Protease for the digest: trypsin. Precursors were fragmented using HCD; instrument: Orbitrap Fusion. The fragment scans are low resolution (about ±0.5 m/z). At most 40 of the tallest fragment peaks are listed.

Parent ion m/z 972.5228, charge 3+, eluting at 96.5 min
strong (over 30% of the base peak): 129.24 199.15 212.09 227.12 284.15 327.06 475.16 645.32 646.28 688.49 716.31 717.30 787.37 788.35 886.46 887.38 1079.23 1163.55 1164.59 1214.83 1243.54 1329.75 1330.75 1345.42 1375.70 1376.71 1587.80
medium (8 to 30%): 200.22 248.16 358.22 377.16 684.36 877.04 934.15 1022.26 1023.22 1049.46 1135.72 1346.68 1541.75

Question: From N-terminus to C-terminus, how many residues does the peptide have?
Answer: Peptide length = 28 residues.

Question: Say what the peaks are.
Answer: y(2) (248.16), y(4) (475.16), y(6) (645.32), y(7) (716.31), y(8) (787.37), y(9) (886.46), y(10) (1049.46), y(11) (1163.55), y(13) (1375.70), y(13)++ (688.49), y(19)++ (1022.26), y(20)++ (1079.23), y(21)++ (1135.72), y(23)++ (1214.83), y(24)++ (1243.54), y(26)++ (1345.42), b(2) (227.12), b(3) (284.15), b(13) (1329.75), b(17)++ (877.04), b(18)++ (934.15), y(3)-H2O (358.22), a(2) (199.15), y(9) M+1 (887.38), b(13) M+1 (1330.75), y(13) M+1 (1376.71)

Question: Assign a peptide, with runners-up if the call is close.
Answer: LLGFGSALLDKVDPNPDNYVAAGIVQTK (very strong, 99%)

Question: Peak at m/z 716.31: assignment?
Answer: The ion y(7) gives the peak at m/z 716.31; it corresponds to the last 7 residues (AGIVQTK), charge 1+.

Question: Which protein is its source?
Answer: AP-2 complex subunit alpha (ap2a1.L, A0A1L8FNQ2), residues 887 to 914.